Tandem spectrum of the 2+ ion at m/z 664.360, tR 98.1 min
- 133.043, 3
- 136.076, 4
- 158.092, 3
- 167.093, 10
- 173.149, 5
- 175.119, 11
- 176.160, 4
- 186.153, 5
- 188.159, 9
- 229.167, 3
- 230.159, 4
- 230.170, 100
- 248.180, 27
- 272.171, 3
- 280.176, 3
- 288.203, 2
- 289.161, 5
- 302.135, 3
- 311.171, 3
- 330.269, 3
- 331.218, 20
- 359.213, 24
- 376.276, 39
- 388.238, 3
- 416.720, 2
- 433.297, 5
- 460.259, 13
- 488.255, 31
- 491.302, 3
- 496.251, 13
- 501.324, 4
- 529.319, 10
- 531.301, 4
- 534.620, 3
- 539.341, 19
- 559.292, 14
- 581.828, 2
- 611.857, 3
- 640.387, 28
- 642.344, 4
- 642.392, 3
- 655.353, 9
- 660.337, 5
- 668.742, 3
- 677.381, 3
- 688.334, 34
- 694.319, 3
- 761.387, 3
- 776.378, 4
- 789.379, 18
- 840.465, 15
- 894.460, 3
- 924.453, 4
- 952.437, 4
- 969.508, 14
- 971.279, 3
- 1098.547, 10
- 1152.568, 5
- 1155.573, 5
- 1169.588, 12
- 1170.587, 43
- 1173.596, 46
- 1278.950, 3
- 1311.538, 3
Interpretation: (+229.16)-EEAETYK(+229.16), high, 99%
Matched intensity: 57%; Source protein: von Willebrand factor A domain-containing protein 8 (VWA8, A3KMH1); Species: Homo sapiens; Precursor neutral mass: 1326.705 Da; Order taken from the database: none
Fragment assignments: 376.276 is y1; 539.341 is y2; 640.387 is y3; 840.465 is y5; 969.508 is y6; 359.213 is b1; 488.255 is b2; 559.292 is b3; 688.334 is b4; 789.379 is b5; 952.437 is b6; 331.218 is a1; 460.259 is a2; 531.301 is a3; 660.337 is a4; 761.387 is a5; 924.453 is a6; 655.353 is precursor-H2O 2+; 302.135 is int. AET; 136.076 is immonium Y; 230.170 is tag ion

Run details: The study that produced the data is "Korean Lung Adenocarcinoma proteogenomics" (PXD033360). Sampled organism(s): Homo sapiens. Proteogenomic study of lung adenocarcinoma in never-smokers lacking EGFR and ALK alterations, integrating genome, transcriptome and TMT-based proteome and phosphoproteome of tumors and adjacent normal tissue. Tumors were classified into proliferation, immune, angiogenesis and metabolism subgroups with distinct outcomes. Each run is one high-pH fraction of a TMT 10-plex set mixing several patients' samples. The sample: material: lung tissue; clinical group: never-smoker lung adenocarcinoma without EGFR or ALK alteration; extract: tryptic peptides, high-pH reversed-phase fraction, global proteome; fraction: 10. The peptides come from proteins digested with trypsin. The spectra come from Q Exactive, and fragmentation was by HCD.